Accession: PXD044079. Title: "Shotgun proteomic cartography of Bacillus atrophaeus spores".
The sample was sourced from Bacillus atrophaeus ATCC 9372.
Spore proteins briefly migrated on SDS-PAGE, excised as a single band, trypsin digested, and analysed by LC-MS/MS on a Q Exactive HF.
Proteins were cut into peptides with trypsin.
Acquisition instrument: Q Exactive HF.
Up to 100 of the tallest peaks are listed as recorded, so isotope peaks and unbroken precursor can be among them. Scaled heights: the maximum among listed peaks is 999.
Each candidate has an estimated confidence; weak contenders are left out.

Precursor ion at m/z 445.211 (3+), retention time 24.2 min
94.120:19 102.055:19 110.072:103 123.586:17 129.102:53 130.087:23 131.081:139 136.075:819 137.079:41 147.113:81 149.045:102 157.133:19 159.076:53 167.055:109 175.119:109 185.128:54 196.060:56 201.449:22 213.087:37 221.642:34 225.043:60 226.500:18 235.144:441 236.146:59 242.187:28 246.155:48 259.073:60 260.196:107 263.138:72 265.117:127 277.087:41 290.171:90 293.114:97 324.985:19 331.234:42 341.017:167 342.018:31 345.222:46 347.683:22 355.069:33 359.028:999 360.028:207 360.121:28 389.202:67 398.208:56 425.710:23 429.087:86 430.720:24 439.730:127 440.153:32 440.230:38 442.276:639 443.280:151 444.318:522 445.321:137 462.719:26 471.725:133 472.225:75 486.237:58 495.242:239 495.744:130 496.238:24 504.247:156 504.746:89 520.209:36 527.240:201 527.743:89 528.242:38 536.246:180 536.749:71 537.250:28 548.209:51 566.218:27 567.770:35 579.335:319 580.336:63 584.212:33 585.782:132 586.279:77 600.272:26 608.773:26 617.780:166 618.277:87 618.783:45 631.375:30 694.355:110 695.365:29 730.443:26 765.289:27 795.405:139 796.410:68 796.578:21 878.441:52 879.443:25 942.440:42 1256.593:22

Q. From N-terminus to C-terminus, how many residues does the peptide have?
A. It contains 11 residues.

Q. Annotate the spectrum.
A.
| m/z | ion |
|---|---|
| 175.119 | y1 |
| 246.155 | y2 |
| 345.222 | y3 |
| 442.276 | y4 |
| 221.642 | y4^2 |
| 579.335 | y5 |
| 290.171 | y5^2 |
| 694.355 | y6 |
| 347.683 | y6^2 |
| 795.405 | y7 |
| 398.208 | y7^2 |
| 942.440 | y8 |
| 471.725 | y8^2 |
| 536.246 | y9^2 |
| 617.780 | y10^2 |
| 263.138 | b2 |
| 389.202 | y7-18^2 |
| 878.441 | y8-64 |
| 439.730 | y8-64^2 |
| 462.719 | y8-18^2 |
| 504.247 | y9-64^2 |
| 527.240 | y9-18^2 |
| 585.782 | y10-64^2 |
| 608.773 | y10-18^2 |
| 235.144 | a2 |
| 259.073 | internal EM(ox)-18 |
| 265.117 | internal YE-28 |
| 277.087 | internal EM(ox) |
| 293.114 | internal YE |
| 102.055 | E immonium |
| 110.072 | H immonium |
| 136.075 | Y immonium |
| 137.079 | Y immonium isotope |
| 236.146 | a2 isotope |
| 440.230 | y8-64^2 isotope |
| 443.280 | y4 isotope |
| 472.225 | y8^2 isotope |
| 504.746 | y9-64^2 isotope |
| 527.743 | y9-18^2 isotope |
| 528.242 | y9-18^2 2nd isotope |
| 536.749 | y9^2 isotope |
| 537.250 | y9^2 2nd isotope |
| 580.336 | y5 isotope |
| 586.279 | y10-64^2 isotope |
| 618.277 | y10^2 isotope |
| 618.783 | y10^2 2nd isotope |
| 796.410 | y7 isotope |
| 879.443 | y8-64 isotope |

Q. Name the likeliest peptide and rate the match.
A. VYEM(ox)TDHPVAR
Chance of being right: 99%

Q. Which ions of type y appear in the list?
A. y1, y2, y3, y4, y5, y6, y7, y8, y9 and y10.